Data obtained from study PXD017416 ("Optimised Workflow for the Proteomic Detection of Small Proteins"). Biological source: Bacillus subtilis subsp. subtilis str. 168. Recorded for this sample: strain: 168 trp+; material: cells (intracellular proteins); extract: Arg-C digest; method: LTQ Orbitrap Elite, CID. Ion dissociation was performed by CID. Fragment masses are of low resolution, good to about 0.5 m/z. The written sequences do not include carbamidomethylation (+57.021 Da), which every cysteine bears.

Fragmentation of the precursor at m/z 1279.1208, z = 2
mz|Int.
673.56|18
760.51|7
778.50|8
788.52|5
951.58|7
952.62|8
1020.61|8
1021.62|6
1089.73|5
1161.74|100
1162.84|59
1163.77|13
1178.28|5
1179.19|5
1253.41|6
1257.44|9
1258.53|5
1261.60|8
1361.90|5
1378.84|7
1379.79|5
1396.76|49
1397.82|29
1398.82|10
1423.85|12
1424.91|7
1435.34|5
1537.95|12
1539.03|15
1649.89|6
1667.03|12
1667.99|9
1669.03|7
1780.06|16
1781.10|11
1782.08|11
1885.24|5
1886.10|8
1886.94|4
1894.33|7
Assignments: y6 at 673.56, y7 at 788.52, y8 at 951.58, y10 at 1161.74, y12 at 1423.85, y13 at 1537.95, y14 at 1667.03, y15 at 1780.06, y20^2 at 1178.28, b7 at 778.50, b9 at 1020.61, b12 at 1396.76, y14-17 at 1649.89, b7-18 at 760.51, b12-18 at 1378.84, b9 isotope at 1021.62, y10 isotope at 1162.84, b12 isotope at 1397.82, y12 isotope at 1424.91, y13 isotope at 1539.03, y14 isotope at 1667.99, y15 isotope at 1781.10
Possible sequences:
  TTCSSKILENFDPIYDATVVQR - 90%
Chemical formula: C111H177N29O38S
Share of listed intensity explained: 77%
Backbone bonds with an ion: 9 of 21
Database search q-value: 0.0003
From protein: Glutamyl-tRNA(Gln) amidotransferase subunit A (gatA, O06491)
Protein's organism: Bacillus subtilis
Precursor neutral mass: 2556.227 Da
Residues whose order the peaks leave open: C3-I7, F11-D12, P13-I14, A17-R22